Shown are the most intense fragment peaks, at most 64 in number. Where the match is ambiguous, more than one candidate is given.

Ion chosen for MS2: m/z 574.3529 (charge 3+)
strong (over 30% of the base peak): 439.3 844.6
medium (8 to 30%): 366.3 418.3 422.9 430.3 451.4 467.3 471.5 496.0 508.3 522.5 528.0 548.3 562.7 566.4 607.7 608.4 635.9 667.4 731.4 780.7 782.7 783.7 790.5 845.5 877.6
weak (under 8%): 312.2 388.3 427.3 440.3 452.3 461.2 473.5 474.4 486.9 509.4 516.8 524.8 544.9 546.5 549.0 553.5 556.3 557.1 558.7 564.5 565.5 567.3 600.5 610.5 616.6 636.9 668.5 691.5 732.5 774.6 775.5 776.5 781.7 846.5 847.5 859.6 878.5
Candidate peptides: {"[TMTpro]-INAQLPLTDK[TMTpro]": "high"}
Theoretical neutral mass: 1720.0380 Da
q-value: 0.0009
Matched peaks:
- 451.4: y(1)
- 566.4: y(2)
- 667.4: y(3)
- 877.6: y(5)
- 439.3: y(5)++
- 496.0: y(6)++
- 418.3: b(1)
- 731.4: b(4)
- 844.6: b(5)
- 422.9: b(5)++
- 471.5: b(6)++
- 528.0: b(7)++
- 635.9: b(9)++
- 430.3: y(5)-H2O++
- 452.3: y(1) M+1
- 567.3: y(2) M+1
- 668.5: y(3) M+1
- 732.5: b(4) M+1
- 845.5: b(5) M+1
- 878.5: y(5) M+1

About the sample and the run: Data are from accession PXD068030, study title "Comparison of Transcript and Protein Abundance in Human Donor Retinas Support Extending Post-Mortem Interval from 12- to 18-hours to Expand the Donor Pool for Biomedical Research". Organism: Homo sapiens. Experimental condition: material: retina (macular punch inferior to fovea); mixed in multiplex: post-mortem interval 12 h and 18 h, 7 donors; fraction: high pH fraction 31% acetonitrile. Digestion protease: trypsin. Note that the data were acquired on Orbitrap Eclipse with CID fragmentation. Fragment tolerance: 0.5 m/z.